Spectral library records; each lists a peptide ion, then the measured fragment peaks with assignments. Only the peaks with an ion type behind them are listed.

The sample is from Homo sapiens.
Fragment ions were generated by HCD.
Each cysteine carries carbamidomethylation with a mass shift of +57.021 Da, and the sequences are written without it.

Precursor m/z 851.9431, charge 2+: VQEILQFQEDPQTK
101.07,10.5 immonium Q
120.08,16.8 immonium F
129.10,23.4 y1-H2O+
130.09,16.5 y1-NH3+
147.11,27.0 y1+
199.18,18.1 int IL-CO
200.14,10.0 a2+
211.11,18.0 b2-NH3+
215.14,15.3 int EI-CO
226.12,9.5 int PQ
227.18,7.6 int IL
228.14,77.7 b2+
243.14,8.3 int EI
248.16,12.6 y2+
258.11,17.3 int QE
357.18,92.7 b3+
371.19,12.3 int QEI
442.27,10.7 a4+
470.26,29.6 b4+
473.28,100.0 y4+
588.30,16.6 y5+
717.35,12.3 y6+
845.41,18.2 y7+
992.48,45.9 y8+
1103.51,16.1 y9-NH3+
1120.53,34.7 y9+
1233.62,48.4 y10+
1346.70,16.7 y11+
1475.75,25.3 y12+
Confidence in the match: 0.99

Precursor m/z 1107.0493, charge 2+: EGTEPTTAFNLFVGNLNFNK
102.06,24.5 a1+
120.08,26.2 immonium F
129.10,47.5 y1-H2O+
147.11,14.5 y1+
169.06,17.1 b2-H2O+
171.11,17.9 int PT-CO
199.11,21.3 int PT
213.09,15.6 int TE-H2O
231.10,17.6 int TE
261.16,47.2 y2+
270.11,40.3 b3-H2O+
288.12,22.2 b3+
371.19,17.1 int PTTA
399.15,27.5 b4-H2O+
408.22,31.7 y3+
417.16,14.3 b4+
522.27,42.5 y4+
635.35,22.0 y5+
749.40,14.8 y6+
769.33,14.7 b8-H2O+
806.41,100.0 y7+
898.97,22.1 y16++
905.49,57.5 y8+
1052.55,66.1 y9+
1165.64,23.0 y10+
1279.68,27.2 y11+
1426.75,34.6 y12+
1497.78,17.9 y13+
1598.83,14.9 y14+
Confidence in the match: 0.99

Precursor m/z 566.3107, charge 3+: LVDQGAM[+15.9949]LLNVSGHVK
110.07,13.9 immonium H
129.10,10.1 y1-H2O+
130.09,8.5 y1-NH3+
147.11,12.9 y1+
185.17,100.0 a2+
213.16,24.8 b2+
244.09,17.5 int DQ
246.18,7.9 y2+
276.10,8.9 int GAM[+15.9949]
301.12,18.2 int DQG
440.27,9.5 y4+
527.30,35.4 y5+
584.31,10.4 b6+
626.37,21.4 y6+
723.38,9.0 y7-NH3+
731.35,17.8 b7+
740.41,70.0 y7+
844.43,9.1 b8+
853.50,30.6 y8+
966.58,19.6 y9+
Confidence in the match: 0.99

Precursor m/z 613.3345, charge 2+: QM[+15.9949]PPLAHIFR
110.07,3.2 immonium H
120.08,5.9 immonium F
175.12,7.6 y1+
212.10,3.6 b2-CH4SO+
258.09,14.2 b2-H2O+
259.08,8.7 b2-NH3+
276.10,13.2 b2+
308.20,3.7 int PPL
322.19,7.9 y2+
379.24,4.3 int PPLA
427.26,19.5 y7++
435.27,4.8 y3+
475.79,51.8 y8++
516.30,1.7 int PPLAH
572.33,21.4 y4+
604.33,14.1 prec-H2O++
604.83,17.0 prec-H2O++ 13C
629.38,3.0 int PPLAHI
643.37,16.0 y5+
756.46,9.0 y6+
853.51,31.6 y7+
933.54,5.8 y8-NH3+
950.56,100.0 y8+
Confidence in the match: 0.99